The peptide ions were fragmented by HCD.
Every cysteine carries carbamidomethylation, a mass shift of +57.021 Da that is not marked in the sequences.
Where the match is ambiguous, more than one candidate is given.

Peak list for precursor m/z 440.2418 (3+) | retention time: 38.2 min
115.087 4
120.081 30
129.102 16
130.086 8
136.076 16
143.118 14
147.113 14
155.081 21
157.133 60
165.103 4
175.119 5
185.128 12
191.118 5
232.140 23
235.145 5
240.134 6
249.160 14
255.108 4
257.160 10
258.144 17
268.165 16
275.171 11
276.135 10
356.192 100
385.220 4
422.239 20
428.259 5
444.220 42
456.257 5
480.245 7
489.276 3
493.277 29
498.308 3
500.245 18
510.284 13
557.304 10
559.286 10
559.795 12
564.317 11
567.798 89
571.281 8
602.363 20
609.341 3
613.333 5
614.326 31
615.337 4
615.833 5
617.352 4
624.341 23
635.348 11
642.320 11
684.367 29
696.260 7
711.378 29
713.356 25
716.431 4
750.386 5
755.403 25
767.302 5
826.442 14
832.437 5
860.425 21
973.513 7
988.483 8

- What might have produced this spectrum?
  #1 ALDRLDAAAFQK, probability 99%

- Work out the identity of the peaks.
  120.081 (imm F) | 129.102 (y_1-H2O) | 130.086 (y_1-NH3) | 147.113 (y_1) | 157.133 (a_2) | 185.128 (b_2) | 257.160 (y_2-H2O) | 258.144 (y_2-NH3) | 275.171 (y_2) | 276.135 (internal FQ) | 385.220 (internal LDR) | 422.239 (y_3) | 428.259 (a_4) | 456.257 (b_4) | 493.277 (y_4) | 500.245 (internal DRLD) | 510.284 (y_9^2+) | 559.286 (y_10-NH3^2+) | 564.317 (y_5) | 567.798 (y_10^2+) | 615.337 (y_11-H2O^2+) | 615.833 (y_11-NH3^2+) | 624.341 (y_11^2+) | 635.348 (y_6) | 684.367 (b_6) | 755.403 (b_7) | 826.442 (b_8)

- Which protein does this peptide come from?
  Nucleoside diphosphate-linked moiety X motif 6 (NUDT6, P53370), residues 65 to 76.

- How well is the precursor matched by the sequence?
  Against the calculated m/z of 440.2420, the error is -0.4 ppm.

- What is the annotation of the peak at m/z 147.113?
  The signal at m/z 147.113 corresponds to y_1, namely the last residue (K), charge 1+.